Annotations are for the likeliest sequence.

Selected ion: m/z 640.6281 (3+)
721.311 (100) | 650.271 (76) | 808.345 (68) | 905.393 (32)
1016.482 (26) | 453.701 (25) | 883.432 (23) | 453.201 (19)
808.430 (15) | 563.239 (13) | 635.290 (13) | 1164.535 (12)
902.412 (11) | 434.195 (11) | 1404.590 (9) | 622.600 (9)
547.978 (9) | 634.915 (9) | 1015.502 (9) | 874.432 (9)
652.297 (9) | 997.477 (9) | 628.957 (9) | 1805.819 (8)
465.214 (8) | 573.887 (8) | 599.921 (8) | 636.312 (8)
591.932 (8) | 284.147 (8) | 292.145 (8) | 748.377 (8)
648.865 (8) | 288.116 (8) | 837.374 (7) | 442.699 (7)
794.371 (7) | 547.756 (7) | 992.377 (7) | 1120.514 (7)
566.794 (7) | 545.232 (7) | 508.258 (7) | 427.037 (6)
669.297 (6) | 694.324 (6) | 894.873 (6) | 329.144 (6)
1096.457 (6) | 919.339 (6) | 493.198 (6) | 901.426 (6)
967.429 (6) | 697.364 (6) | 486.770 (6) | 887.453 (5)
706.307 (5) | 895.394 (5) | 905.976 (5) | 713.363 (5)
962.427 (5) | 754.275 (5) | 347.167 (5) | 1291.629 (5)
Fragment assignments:
y3 +GDR: 347.167
y4 +S: 434.195
y5 +E: 563.239
y6 +S: 650.271
y7 +A: 721.311
y8 +S: 808.345
y9 +P: 905.393
y9²⁺: 453.201
b6: 713.363
b8 +TS: 901.426
y5-H2O: 545.232
y13-NH3²⁺: 652.297
y16-H2O²⁺: 837.374
y17-NH3²⁺: 895.394
b8-H2O: 883.432
b9-H2O: 997.477
internal ASE: 288.116
Candidates:
  IDSFHITSNPSASESGDR	0.99
Modified residues: none | Molecular formula: C79H122N24O32 | Calculated monoisotopic mass: 1918.8657 Da | Mass error: -1.7 ppm | Explained intensity: 51% | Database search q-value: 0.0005 | Source protein: Collagen alpha-5(VI) chain (Col6a5, A6H584) | Protein positions: 2023-2040 | Order taken from the database: I1-I6, T7-S8, G16-R18

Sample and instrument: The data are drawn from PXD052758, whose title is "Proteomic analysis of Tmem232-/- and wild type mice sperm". Sample from Mus musculus. Sample details: material: sperm from caudal epididymis; time: 8 weeks old; multiplexed genotypes: Tmem232 knockout and wild type. The protein sample was treated with trypsin for digestion. The instrument was timsTOF Pro. Charge deconvolution was applied to those fragments whose charge was readable.